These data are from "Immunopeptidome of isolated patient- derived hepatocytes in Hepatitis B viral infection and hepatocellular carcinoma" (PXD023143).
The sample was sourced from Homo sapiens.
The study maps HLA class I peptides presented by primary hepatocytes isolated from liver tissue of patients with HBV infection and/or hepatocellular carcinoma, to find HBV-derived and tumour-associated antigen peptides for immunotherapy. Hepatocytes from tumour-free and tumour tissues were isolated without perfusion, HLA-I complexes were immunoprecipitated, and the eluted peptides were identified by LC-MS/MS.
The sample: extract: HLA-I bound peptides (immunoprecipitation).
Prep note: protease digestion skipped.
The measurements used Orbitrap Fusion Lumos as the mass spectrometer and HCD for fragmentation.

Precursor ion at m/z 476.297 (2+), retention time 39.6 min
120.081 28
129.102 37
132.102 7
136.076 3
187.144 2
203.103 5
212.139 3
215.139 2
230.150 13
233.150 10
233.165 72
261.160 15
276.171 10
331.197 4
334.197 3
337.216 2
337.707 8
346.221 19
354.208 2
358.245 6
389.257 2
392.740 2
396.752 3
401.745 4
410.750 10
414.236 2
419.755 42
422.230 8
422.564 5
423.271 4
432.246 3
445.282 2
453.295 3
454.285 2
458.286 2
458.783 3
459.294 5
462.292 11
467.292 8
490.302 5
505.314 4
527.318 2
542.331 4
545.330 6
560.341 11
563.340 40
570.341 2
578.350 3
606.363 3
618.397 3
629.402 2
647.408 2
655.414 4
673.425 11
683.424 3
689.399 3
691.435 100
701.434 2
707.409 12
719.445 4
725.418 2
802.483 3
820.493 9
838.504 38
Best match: LFKTKTTL [0.99]
Modifications: none; Monoisotopic mass: 950.5801 Da; Matched intensity: 80%; Backbone bonds with an ion: 7 of 7; Neutral mass: 950.579 Da
Fragment assignments:
| m/z | ion |
|---|---|
| 132.102 | y1 |
| 233.150 | y2 |
| 334.197 | y3 |
| 462.292 | y4 |
| 563.340 | y5 |
| 691.435 | y6 |
| 346.221 | y6^2 |
| 838.504 | y7 |
| 419.755 | y7^2 |
| 261.160 | b2 |
| 389.257 | b3 |
| 490.302 | b4 |
| 618.397 | b5 |
| 719.445 | b6 |
| 820.493 | b7 |
| 410.750 | b7^2 |
| 215.139 | y2-H2O |
| 545.330 | y5-H2O |
| 673.425 | y6-H2O |
| 337.216 | y6-H2O^2 |
| 337.707 | y6-NH3^2 |
| 701.434 | b6-H2O |
| 802.483 | b7-H2O |
| 401.745 | b7-H2O^2 |
| 233.165 | a2 |
| 467.292 | p-H2O^2 |
| 203.103 | int(TT) |
| 212.139 | int(KT-H2O) |
| 230.150 | int(KT) |
| 276.171 | int(FK) |
| 331.197 | int(TKT) |
| 358.245 | int(KTK) |
| 432.246 | int(TKTT) |
| 459.294 | int(KTKT) |
| 505.314 | int(FKTK) |
| 120.081 | immonium F |